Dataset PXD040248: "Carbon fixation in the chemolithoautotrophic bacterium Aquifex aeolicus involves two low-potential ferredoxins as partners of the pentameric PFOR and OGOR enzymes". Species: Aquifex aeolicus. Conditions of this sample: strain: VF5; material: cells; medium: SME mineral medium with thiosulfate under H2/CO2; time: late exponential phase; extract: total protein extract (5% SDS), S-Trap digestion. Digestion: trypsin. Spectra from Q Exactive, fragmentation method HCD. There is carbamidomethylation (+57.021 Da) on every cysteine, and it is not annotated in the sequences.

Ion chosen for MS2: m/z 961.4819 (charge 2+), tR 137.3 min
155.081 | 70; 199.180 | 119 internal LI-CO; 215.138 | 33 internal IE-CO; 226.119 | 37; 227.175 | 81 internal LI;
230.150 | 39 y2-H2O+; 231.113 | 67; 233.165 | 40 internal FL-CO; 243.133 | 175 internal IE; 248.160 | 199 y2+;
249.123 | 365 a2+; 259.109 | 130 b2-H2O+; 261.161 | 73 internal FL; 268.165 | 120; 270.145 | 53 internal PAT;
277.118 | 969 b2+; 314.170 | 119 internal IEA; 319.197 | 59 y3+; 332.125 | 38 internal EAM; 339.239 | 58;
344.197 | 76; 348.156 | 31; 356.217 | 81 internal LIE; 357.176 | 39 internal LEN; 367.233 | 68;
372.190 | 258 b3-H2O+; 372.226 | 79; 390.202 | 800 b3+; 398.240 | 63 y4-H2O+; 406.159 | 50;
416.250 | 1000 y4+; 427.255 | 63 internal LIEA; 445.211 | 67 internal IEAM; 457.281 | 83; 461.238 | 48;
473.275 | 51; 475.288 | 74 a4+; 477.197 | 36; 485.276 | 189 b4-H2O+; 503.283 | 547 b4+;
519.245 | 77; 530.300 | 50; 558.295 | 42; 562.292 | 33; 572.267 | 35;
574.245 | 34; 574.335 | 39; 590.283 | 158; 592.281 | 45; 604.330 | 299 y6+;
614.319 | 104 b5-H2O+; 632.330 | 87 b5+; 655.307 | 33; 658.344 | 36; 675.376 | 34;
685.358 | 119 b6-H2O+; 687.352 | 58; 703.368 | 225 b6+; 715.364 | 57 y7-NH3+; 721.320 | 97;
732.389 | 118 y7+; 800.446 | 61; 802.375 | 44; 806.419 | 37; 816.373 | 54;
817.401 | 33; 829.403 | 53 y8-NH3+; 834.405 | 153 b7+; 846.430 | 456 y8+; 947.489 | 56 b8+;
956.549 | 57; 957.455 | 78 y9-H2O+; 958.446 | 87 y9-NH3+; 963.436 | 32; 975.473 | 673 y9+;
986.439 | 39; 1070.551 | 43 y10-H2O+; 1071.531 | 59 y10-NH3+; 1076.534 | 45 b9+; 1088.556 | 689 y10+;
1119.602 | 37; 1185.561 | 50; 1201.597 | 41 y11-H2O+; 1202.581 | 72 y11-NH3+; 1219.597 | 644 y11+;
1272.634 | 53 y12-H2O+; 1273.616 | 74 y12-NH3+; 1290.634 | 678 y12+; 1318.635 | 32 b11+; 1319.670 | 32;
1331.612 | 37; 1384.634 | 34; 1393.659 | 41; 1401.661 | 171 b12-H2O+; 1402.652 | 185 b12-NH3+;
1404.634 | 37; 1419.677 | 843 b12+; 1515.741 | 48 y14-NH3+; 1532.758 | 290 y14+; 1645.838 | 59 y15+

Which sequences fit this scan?
EFLIEAMLENQTSPATK (0.99)

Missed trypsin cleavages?
No, none.

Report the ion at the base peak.
Ion y4+ is the peak at m/z 416.250: the last 4 residues (PATK), charge 1+.

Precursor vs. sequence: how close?
The m/z should be 961.4824 in theory, so the error is -0.5 ppm.

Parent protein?
AB hydrolase-1 domain-containing protein (aq_327, O66664), residues 133 to 149.